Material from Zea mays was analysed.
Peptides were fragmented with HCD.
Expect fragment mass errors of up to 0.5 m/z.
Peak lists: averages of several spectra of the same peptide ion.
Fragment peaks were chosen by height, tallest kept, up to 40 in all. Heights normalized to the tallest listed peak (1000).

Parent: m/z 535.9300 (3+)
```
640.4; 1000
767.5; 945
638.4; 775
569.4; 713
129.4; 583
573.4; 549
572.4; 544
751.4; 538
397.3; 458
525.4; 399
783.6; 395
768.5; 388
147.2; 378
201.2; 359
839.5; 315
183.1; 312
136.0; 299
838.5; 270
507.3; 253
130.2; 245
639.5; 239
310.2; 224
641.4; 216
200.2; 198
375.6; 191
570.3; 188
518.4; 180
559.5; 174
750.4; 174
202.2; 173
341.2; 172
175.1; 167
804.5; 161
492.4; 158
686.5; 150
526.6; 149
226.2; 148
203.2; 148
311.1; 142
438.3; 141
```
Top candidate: KPDPSLEAQAGDSYK (almost certain, 99%)
PTMs: none; Theoretical neutral mass: 1604.7682 Da; Cleavages seen: 12 of 14; Order not fixed by the main ion series: K1-P2, G11-D12
Interpreted peaks:
```
640.4; 1000 (y6)
767.5; 945 (b7)
638.4; 775 (b6)
569.4; 713 (y5)
129.4; 583 (?)
573.4; 549 (?)
572.4; 544 (?)
751.4; 538 (?)
397.3; 458 (y3)
525.4; 399 (b5)
783.6; 395 (?)
768.5; 388 (?)
147.2; 378 (y1)
201.2; 359 (?)
839.5; 315 (y8)
183.1; 312 (?)
136.0; 299 (?)
838.5; 270 (b8)
507.3; 253 (b5-H2O)
130.2; 245 (?)
639.5; 239 (b6 13C)
310.2; 224 (y2)
641.4; 216 (y6 13C)
200.2; 198 (?)
375.6; 191 (?)
570.3; 188 (y5 13C)
518.4; 180 (?)
559.5; 174 (?)
750.4; 174 (y7-H2O or b7-NH3)
202.2; 173 (?)
341.2; 172 (b3)
175.1; 167 (?)
804.5; 161 (?)
492.4; 158 (?)
686.5; 150 (?)
526.6; 149 (b5 13C)
226.2; 148 (b2)
203.2; 148 (?)
311.1; 142 (?)
438.3; 141 (b4)
```